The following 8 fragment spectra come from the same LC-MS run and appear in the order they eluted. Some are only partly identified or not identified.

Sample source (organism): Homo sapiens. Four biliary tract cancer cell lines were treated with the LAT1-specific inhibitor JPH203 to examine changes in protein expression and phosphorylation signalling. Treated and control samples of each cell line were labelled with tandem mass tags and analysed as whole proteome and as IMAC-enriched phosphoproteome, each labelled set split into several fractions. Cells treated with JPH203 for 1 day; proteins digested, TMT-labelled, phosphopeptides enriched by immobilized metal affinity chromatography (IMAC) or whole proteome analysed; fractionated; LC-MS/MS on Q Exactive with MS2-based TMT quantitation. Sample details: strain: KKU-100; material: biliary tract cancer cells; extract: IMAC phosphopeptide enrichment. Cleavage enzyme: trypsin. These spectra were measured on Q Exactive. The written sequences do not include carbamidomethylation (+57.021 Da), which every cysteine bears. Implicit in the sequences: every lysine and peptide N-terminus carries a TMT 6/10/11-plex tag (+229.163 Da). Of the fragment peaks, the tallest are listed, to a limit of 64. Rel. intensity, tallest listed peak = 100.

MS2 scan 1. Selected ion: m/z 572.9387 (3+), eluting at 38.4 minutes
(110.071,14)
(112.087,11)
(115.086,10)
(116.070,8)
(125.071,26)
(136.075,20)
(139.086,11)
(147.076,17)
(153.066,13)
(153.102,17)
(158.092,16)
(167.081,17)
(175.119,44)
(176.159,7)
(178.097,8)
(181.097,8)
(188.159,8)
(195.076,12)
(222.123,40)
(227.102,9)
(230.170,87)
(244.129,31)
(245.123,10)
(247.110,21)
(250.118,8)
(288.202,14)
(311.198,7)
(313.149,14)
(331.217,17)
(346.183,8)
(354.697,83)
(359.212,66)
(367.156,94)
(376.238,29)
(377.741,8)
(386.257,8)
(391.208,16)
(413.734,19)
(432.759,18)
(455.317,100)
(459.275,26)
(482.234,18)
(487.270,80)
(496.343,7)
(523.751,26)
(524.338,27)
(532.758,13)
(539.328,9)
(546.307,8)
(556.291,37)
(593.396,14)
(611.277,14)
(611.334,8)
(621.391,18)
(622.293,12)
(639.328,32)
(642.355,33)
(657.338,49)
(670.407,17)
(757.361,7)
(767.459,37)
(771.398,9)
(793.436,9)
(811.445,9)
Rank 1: EQST[Phospho]PPKS[Phospho]PQ
Probability correct: 0.60
Alternatives: EQS[Phospho]TPPKS[Phospho]PQ (prob. 0.35)
Positional isomers that this scan does not fully resolve.
Protein's organism: Homo sapiens | Measured neutral mass: 1715.794 Da
Matched peaks for the leading candidate: y1 (147.08) | y2-NH3 (227.10) | whole tag (230.17) | y2 (244.13) | y3-H3PO4 (313.15) | a1 (331.22) | b1 (359.21) | y6-H3PO4(2+) (432.76) | a2 (459.28) | b2 (487.27) | a3 (546.31) | b3-H2O (556.29) | b4-H3PO4 (657.34) | y4-H3PO4 (670.41) | y5-H3PO4 (767.46)

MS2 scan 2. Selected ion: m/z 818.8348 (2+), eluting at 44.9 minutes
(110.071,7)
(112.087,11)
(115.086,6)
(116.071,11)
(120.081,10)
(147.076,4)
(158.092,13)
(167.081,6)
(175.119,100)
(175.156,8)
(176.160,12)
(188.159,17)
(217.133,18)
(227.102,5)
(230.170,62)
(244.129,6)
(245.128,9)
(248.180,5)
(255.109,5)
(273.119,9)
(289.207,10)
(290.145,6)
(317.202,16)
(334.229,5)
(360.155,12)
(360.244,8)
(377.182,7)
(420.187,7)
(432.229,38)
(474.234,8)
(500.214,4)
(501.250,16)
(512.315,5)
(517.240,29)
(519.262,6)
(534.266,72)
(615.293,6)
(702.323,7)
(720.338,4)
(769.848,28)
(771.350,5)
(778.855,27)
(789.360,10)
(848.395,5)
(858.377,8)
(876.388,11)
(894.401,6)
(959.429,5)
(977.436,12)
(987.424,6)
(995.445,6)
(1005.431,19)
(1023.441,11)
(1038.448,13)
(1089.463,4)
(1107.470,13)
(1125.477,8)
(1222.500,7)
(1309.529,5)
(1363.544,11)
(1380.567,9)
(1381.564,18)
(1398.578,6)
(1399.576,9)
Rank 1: SDS[Phospho]GGSSSEPFDR
Probability correct: 0.75
Alternatives: SDSGGSS[Phospho]SEPFDR (prob. 0.10); SDSGGSSS[Phospho]EPFDR (prob. 0.05)
Positional isomers that this scan does not fully resolve.
Protein's organism: Homo sapiens | Measured neutral mass: 1635.655 Da
Matched peaks for the leading candidate: imm R-NH3 (112.09) | imm F (120.08) | y1-NH3 (158.09) | y1 (175.12) | internal PF-CO (217.13) | internal EP (227.10) | whole tag (230.17) | internal PF (245.13) | y2-NH3 (273.12) | a1 (289.21) | y2 (290.15) | b1 (317.20) | internal PFD (360.16) | y3-NH3 (420.19) | b2 (432.23) | b3-H3PO4 (501.25) | y4-NH3 (517.24) | y4 (534.27) | b5-H3PO4 (615.29) | b6-H3PO4 (702.32) | precursor-H3PO4(2+) (769.85) | b7-H3PO4 (789.36) | b8-H3PO4 (876.39) | b9-H3PO4 (1005.43) | y10 (1038.45) | y11-H3PO4 (1107.47) | y12-H3PO4 (1222.50)

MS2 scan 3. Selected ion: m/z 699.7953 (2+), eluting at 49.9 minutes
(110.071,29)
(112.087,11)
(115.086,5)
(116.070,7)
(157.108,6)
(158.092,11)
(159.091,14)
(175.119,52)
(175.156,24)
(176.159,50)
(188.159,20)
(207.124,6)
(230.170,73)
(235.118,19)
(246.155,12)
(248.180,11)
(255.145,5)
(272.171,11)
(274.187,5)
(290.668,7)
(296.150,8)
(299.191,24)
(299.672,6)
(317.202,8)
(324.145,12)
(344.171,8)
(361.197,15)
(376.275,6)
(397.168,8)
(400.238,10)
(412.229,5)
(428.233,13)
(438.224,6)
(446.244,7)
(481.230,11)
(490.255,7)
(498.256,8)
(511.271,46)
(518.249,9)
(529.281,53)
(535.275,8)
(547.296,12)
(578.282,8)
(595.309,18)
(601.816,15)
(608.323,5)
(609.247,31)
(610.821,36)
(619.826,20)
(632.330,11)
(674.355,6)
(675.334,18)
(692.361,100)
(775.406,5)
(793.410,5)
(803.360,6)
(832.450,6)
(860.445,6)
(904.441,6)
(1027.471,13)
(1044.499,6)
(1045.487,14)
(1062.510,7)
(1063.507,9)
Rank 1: S[Phospho]ET[Phospho]PPHWR
Probability correct: 0.99
Cleavages seen: 6 of 7 | Protein's organism: Homo sapiens | Measured neutral mass: 1397.576 Da
Matched peaks: imm H (110.07) | imm R-NH3 (112.09) | y1-H2O (157.11) | y1-NH3 (158.09) | imm W (159.09) | y1 (175.12) | whole tag (230.17) | y2-NH3 (344.17) | y2 (361.20) | b1 (397.17) | b2-H3PO4 (428.23) | y3-NH3 (481.23) | y3 (498.26) | internal PPHW (518.25) | y4-NH3 (578.28) | y4 (595.31) | b3-H3PO4 (609.25) | y5-NH3 (675.33) | y5 (692.36) | y6-H3PO4 (775.41) | b5-H3PO4 (803.36) | y7-H3PO4 (904.44)

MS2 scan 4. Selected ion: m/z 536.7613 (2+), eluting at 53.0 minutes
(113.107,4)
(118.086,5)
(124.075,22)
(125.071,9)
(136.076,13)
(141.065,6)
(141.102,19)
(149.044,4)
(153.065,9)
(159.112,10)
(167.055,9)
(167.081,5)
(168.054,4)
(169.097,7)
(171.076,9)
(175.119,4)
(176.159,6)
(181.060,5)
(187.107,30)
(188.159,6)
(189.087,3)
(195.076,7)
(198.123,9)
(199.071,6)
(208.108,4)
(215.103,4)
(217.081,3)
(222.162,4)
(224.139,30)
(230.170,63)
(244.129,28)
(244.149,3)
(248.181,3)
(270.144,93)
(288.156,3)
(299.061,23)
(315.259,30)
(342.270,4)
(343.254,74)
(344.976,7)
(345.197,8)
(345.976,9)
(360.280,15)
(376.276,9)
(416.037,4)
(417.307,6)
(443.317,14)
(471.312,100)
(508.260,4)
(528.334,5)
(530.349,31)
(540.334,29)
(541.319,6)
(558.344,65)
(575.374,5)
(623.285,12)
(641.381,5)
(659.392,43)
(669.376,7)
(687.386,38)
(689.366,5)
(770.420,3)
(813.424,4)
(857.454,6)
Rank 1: LQSETS[Phospho]V
Probability correct: 0.90
Alternatives: LQSET[Phospho]SV (prob. 0.10)
Positional isomers that this scan does not fully resolve.
Cleavages seen: 5 of 6 | Measured neutral mass: 1071.508 Da
Matched peaks for the leading candidate: y1 (118.09) | y2-H3PO4 (187.11) | internal SE-CO (189.09) | internal SE-H2O (199.07) | internal SE (217.08) | whole tag (230.17) | y3-H3PO4 (288.16) | a1 (315.26) | b1 (343.25) | a2 (443.32) | b2 (471.31) | a3 (530.35) | b3-H2O (540.33) | b3-NH3 (541.32) | b3 (558.34) | a4 (659.39) | b4-H2O (669.38) | b4 (687.39) | b5-H2O (770.42) | b6-H3PO4 (857.45)

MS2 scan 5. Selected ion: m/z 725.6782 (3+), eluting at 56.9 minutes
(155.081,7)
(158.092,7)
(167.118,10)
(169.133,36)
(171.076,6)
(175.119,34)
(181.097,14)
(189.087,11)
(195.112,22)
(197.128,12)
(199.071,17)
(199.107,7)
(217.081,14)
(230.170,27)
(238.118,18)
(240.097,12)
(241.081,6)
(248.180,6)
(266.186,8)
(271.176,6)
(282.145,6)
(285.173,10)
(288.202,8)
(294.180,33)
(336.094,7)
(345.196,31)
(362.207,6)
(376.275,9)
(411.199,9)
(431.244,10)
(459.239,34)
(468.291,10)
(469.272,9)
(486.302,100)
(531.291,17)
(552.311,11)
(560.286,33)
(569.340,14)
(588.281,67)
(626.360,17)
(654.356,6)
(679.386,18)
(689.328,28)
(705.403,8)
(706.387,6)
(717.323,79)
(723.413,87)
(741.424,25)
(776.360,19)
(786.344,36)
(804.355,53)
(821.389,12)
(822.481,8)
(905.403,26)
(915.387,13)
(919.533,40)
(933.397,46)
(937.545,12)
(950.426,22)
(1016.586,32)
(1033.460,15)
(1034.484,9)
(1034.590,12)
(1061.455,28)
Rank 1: DNEESEQPPVPGT[Phospho]PTLR
Probability correct: 0.99
Cleavages seen: 11 of 16 | Protein's organism: Homo sapiens | Measured neutral mass: 2174.013 Da
Matched peaks: internal PG (155.08) | y1-NH3 (158.09) | internal PP-CO (167.12) | internal PV-CO (169.13) | y1 (175.12) | internal PT-H2O (181.10) | internal ES-CO (189.09) | internal PP (195.11) | internal PV (197.13) | internal ES-H2O (199.07) | internal PT (199.11) | internal ES (217.08) | whole tag (230.17) | y2-NH3 (271.18) | y5-H3PO4(2+) (285.17) | y2 (288.20) | internal PPV (294.18) | internal PGT[Phospho] (336.09) | b1 (345.20) | y7-H3PO4(2+) (362.21) | y7(2+) (411.20) | a2 (431.24) | b2 (459.24) | y4-H2O (468.29) | y4-NH3 (469.27) | y4 (486.30) | a3 (560.29) | y5-H3PO4 (569.34) | b3 (588.28) | y6-H3PO4 (626.36) | a4 (689.33) | b4 (717.32) | y7-H3PO4 (723.41) | a5 (776.36) | b5-H2O (786.34) | b5 (804.36) | y7 (821.39) | y8-H3PO4 (822.48) | a6 (905.40) | b6-H2O (915.39) | y9-H3PO4 (919.53) | b6 (933.40) | y10-H3PO4 (1016.59) | a7 (1033.46) | b7 (1061.46)

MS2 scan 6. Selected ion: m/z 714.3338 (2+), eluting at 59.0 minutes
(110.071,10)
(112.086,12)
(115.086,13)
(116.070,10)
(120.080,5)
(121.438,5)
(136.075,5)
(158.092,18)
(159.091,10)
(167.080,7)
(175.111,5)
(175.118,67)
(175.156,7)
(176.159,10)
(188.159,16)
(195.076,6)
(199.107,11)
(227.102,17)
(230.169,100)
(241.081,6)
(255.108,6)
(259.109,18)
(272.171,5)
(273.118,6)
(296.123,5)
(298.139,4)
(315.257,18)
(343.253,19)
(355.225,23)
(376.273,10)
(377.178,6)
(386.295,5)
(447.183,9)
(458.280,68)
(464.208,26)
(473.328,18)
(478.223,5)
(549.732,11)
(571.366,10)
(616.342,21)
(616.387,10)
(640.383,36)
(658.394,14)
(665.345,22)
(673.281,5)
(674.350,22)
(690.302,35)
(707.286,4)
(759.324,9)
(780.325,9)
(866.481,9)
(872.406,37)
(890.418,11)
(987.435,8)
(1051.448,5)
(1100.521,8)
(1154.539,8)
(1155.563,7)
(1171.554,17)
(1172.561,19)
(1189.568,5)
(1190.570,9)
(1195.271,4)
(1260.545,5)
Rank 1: IDLS[Phospho]PESSDR
Probability correct: 0.99
Cleavages seen: 7 of 9 | Protein's organism: Homo sapiens | Measured neutral mass: 1426.653 Da
Matched peaks: imm R-NH3 (112.09) | y1-NH3 (158.09) | y1 (175.12) | internal PE-CO (199.11) | internal PE (227.10) | whole tag (230.17) | y2-NH3 (273.12) | a1 (315.26) | b1 (343.25) | y3 (377.18) | y4-NH3 (447.18) | b2 (458.28) | y4 (464.21) | b3 (571.37) | b4-H3PO4 (640.38) | precursor-H3PO4(2+) (665.35) | y6-NH3 (673.28) | y6 (690.30) | y7-H3PO4 (759.32) | b6-H3PO4 (866.48) | y8-H3PO4 (872.41) | y9-H3PO4 (987.44) | b9-H3PO4 (1155.56)

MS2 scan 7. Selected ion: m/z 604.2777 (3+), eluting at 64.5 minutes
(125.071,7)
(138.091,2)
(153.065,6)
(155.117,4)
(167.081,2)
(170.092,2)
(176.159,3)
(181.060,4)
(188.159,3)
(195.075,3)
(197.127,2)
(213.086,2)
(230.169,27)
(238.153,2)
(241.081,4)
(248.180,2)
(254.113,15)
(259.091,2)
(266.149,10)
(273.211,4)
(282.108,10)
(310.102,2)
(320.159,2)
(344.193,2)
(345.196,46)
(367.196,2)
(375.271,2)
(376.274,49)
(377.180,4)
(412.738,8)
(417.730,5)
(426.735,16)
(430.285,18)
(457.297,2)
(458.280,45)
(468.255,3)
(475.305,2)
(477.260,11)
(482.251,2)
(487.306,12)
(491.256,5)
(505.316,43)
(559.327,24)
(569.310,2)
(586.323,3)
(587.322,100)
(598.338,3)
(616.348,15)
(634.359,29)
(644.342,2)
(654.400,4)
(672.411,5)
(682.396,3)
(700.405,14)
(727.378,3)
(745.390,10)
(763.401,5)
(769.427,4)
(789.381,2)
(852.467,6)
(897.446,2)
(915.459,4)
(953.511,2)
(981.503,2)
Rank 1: DIEIS[Phospho]T[Phospho]EEEK
Probability correct: 0.99
Cleavages seen: 8 of 9 | Protein's organism: Homo sapiens | Measured neutral mass: 1809.811 Da
Matched peaks: whole tag (230.17) | internal EE-H2O (241.08) | internal EE (259.09) | b1 (345.20) | y1 (376.27) | a2 (430.29) | b2 (458.28) | y2-H2O (487.31) | y2 (505.32) | a3 (559.33) | b3-H2O (569.31) | b3 (587.32) | y3-H2O (616.35) | y3 (634.36) | a4 (672.41) | b4-H2O (682.40) | b4 (700.41) | y4-H2O (745.39) | y4 (763.40) | b5-H3PO4 (769.43)

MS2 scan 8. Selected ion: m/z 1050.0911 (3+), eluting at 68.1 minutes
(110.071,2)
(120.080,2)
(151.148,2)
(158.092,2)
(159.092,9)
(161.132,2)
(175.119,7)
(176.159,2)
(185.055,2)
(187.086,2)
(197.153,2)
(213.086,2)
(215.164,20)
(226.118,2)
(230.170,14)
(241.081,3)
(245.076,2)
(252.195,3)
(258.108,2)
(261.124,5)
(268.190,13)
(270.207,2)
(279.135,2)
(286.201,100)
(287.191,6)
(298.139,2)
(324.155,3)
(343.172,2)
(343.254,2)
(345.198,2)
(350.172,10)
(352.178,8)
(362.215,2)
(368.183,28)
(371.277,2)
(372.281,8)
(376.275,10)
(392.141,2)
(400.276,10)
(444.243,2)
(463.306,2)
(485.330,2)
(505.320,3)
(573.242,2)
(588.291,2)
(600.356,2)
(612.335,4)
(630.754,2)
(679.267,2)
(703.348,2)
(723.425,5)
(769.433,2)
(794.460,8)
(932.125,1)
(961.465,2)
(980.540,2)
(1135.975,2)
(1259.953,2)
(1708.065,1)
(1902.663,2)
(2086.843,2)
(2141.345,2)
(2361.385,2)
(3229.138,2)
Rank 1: GLPPEAWQEECPS[Phospho]DS[Phospho]EEDEGRGER
Probability correct: 0.90
Cleavages seen: 7 of 23 | Protein's organism: Homo sapiens | Measured neutral mass: 3147.251 Da
Matched peaks: y1-NH3 (158.09) | imm W (159.09) | y1 (175.12) | whole tag (230.17) | b1 (287.19) | internal PEA (298.14) | internal PPE (324.16) | y3-H2O (343.17) | y6(2+) (352.18) | a2 (372.28) | b2 (400.28) | y10-H3PO4(2+) (573.24) | y11-H3PO4(2+) (630.75) | y6 (703.35) | b5 (723.43) | b6 (794.46) | b7 (980.54)